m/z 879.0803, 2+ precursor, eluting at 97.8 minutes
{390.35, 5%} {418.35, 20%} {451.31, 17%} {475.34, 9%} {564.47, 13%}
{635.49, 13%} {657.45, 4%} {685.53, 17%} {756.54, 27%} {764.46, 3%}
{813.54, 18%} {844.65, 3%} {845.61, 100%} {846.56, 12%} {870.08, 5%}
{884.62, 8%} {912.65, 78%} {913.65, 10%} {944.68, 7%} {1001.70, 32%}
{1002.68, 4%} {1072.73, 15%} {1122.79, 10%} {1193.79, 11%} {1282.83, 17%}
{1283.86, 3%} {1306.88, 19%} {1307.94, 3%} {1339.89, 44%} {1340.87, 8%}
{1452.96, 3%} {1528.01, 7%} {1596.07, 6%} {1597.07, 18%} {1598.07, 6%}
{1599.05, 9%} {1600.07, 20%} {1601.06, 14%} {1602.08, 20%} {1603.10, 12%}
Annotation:
* 451.31 = y1
* 564.47 = y2
* 635.49 = y3
* 845.61 = y5
* 944.68 = y6
* 1001.70 = y7
* 1072.73 = y8
* 1282.83 = y10
* 1339.89 = y11
* 418.35 = b1
* 475.34 = b2
* 685.53 = b4
* 756.54 = b5
* 813.54 = b6
* 912.65 = b7
* 1122.79 = b9
* 1193.79 = b10
* 1306.88 = b11
* 390.35 = a1
* 657.45 = a4
* 884.62 = a7
* 870.08 = precursor-H2O++
* 846.56 = y5 isotope
* 913.65 = b7 isotope
* 1002.68 = y7 isotope
* 1283.86 = y10 isotope
* 1307.94 = b11 isotope
* 1340.87 = y11 isotope
Suggested sequence: (tmtpro)-LGPLAGVPLALK(tmtpro), 0.99
Calculated monoisotopic mass: 1756.1472 Da | Share of listed intensity explained: 81% | Bond coverage: 9 of 11 | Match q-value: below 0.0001 | Protein: Glutamyl-tRNA(Gln) amidotransferase subunit A (gatA, A0ABY3WLT0) | Residues whose order the peaks leave open: P3-L4, P8-L9

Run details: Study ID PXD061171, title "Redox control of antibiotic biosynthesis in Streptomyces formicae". Sample species: Streptomyces formicae. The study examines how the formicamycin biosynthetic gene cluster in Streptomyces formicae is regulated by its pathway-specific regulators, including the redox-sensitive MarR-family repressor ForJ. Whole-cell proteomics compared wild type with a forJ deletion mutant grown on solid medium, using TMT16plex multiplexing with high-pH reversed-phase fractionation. Experimental condition: material: whole-cell biomass; medium: SFM agar; time: 5 days growth. Peptides were produced with trypsin as the protease. Recorded with CID fragmentation (instrument: Orbitrap Eclipse). Low-resolution MS/MS; allow 0.5 m/z on fragment masses.